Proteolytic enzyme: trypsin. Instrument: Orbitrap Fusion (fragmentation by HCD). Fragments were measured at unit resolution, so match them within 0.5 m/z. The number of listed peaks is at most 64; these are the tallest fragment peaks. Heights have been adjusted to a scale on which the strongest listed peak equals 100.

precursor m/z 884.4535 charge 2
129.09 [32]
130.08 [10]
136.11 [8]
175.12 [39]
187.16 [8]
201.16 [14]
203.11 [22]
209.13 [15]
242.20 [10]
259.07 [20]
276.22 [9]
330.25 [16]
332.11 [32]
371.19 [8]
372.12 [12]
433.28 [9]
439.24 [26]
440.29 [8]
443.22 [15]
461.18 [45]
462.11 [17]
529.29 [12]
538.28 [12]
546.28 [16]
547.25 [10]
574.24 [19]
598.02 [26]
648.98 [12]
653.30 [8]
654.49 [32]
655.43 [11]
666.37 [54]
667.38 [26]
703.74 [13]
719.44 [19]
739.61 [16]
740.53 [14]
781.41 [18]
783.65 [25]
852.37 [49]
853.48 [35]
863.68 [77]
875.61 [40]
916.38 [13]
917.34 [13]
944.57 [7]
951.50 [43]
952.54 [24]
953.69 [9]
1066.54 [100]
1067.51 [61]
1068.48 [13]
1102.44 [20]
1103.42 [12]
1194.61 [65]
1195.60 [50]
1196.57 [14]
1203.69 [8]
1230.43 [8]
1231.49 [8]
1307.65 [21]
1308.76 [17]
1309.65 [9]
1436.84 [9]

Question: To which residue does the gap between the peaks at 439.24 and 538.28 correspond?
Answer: Difference 99.04, in line with valine (V) (residue mass 99.07).

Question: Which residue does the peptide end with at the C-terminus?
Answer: Arginine, symbol R.

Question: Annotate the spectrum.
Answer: 276.22 is y2 +TR | 439.24 is y3 +Y | 538.28 is y4 +V | 666.37 is y5 +K | 781.41 is y6 +D | 783.65 is y13^2 | 203.11 is b2 +MA | 1102.44 is b10 | 1230.43 is b11 +K | 259.07 is y2-NH3 | 175.12 is y1 or a2 | 875.61 is precursor-H2O^2 | 136.11 is Imm-Y | 440.29 is y3 13C | 667.38 is y5 13C | 1103.42 is b10 13C | 1231.49 is b11 13C

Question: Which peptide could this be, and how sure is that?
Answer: MASELLDVQDKVYTR
Estimated confidence: confident
Not ruled out: nothing close

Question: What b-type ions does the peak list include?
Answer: b2, b10 and b11.

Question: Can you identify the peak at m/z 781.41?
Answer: The ion observed at m/z 781.41 is y6. It represents the last 6 residues (DKVYTR), charge 1+.

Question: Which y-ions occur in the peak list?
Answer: y2, y3, y4, y5, y6 and y13.

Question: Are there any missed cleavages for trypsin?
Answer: Total missed: 1 (after K11).